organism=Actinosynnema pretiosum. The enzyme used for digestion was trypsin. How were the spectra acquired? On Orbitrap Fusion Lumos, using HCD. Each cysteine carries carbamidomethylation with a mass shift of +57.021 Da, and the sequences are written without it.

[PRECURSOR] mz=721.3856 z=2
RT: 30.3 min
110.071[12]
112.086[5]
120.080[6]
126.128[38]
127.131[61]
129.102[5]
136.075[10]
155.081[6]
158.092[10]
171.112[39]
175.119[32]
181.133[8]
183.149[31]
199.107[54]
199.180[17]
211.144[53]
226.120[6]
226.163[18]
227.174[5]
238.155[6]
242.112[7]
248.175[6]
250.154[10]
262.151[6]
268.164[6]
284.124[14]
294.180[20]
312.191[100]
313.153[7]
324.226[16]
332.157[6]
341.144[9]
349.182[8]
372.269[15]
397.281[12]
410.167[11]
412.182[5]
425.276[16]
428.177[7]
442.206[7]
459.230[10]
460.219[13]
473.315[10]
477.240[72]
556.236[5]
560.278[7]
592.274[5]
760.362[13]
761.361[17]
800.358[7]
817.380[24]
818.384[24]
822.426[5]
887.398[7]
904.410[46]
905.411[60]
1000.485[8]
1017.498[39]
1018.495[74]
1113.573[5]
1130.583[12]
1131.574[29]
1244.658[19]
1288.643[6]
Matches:
1. TPLIISGPADQSSR (prob. 99%)
Modified residues: none
Calculated monoisotopic mass: 1440.7573 Da
Backbone bonds with an ion: 11 of 13
Source protein: Protein translocase subunit SecA (secA, A0AA45L3H3)
Location: 218-231
Protein's organism: Actinosynnema pretiosum
Neutral mass: 1440.757 Da
Residues the ladder does not order: T1-P2, P8-A9
Annotation:
110.071[12] (?)
112.086[5] (imm R-17)
120.080[6] (?)
126.128[38] (?)
127.131[61] (?)
129.102[5] (?)
136.075[10] (?)
155.081[6] (int GP)
158.092[10] (y1-17)
171.112[39] (a2)
175.119[32] (y1)
181.133[8] (?)
183.149[31] (int PL-28)
199.107[54] (b2)
199.180[17] (int LI-28)
211.144[53] (int PL)
226.120[6] (int GPA)
226.163[18] (?)
227.174[5] (int LI)
238.155[6] (?)
242.112[7] (int SGP)
248.175[6] (?)
250.154[10] (?)
262.151[6] (y2)
268.164[6] (?)
284.124[14] (int PAD)
294.180[20] (b3-18)
312.191[100] (b3)
313.153[7] (int SGPA)
324.226[16] (int PLI)
332.157[6] (y3-17)
341.144[9] (int GPAD)
349.182[8] (y3)
372.269[15] (?)
397.281[12] (a4)
410.167[11] (?)
412.182[5] (int PADQ)
425.276[16] (b4)
428.177[7] (?)
442.206[7] (?)
459.230[10] (y4-18)
460.219[13] (y4-17)
473.315[10] (?)
477.240[72] (y4)
556.236[5] (?)
560.278[7] (?)
592.274[5] (y5)
760.362[13] (y7)
761.361[17] (?)
800.358[7] (y8-17)
817.380[24] (y8)
818.384[24] (y8+i)
822.426[5] (?)
887.398[7] (?)
904.410[46] (y9)
905.411[60] (?)
1000.485[8] (?)
1017.498[39] (y10)
1018.495[74] (?)
1113.573[5] (?)
1130.583[12] (y11)
1131.574[29] (?)
1244.658[19] (?)
1288.643[6] (?)